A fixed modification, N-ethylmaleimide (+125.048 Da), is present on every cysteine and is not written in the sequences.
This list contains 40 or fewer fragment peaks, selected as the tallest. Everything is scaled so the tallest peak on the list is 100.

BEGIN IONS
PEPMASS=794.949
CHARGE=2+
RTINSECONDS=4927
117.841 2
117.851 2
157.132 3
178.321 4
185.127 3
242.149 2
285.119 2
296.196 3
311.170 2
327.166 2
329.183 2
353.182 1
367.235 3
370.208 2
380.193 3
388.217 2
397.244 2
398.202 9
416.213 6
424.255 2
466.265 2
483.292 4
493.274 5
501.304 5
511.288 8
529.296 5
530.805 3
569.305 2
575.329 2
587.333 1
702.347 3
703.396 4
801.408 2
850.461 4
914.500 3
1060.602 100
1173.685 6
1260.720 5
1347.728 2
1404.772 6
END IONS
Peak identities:
- y9, 1060.602
- b5-H2O, 398.202
- b6-H2O, 511.288
- y10, 1173.685
- b5, 416.213
- y13, 1404.772
- b6, 529.296
- y11, 1260.720
- a6, 501.304
- y7, 850.461
- y6, 703.396
- y9²⁺, 530.805
- a2, 157.132
- internal-PLFQTD, 702.347
- b2, 185.127
- b4-H2O, 311.170
- a5, 388.217
- b4, 329.183
- b3, 242.149
Assignment: LAGSSIPLFQTDVLK [near certain, 99%]
Modifications: none | Chemical formula: C73H121N17O22 | Monoisotopic mass: 1587.8872 Da | Cleavages seen: 7 of 14 | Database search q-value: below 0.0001 | Peptide ends: one end was not made by the enzyme | Order not shown by the fragments: L1-A2, P7-L8, Q10-K15

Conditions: The study covers Yarrowia lipolytica and Rhodotorula toruloides. Sample details: strain: IFO0880; material: cells; method: label-free data-dependent acquisition, Orbitrap Fusion Lumos. The digesting enzyme was trypsin. MS2 fragmentation method: HCD.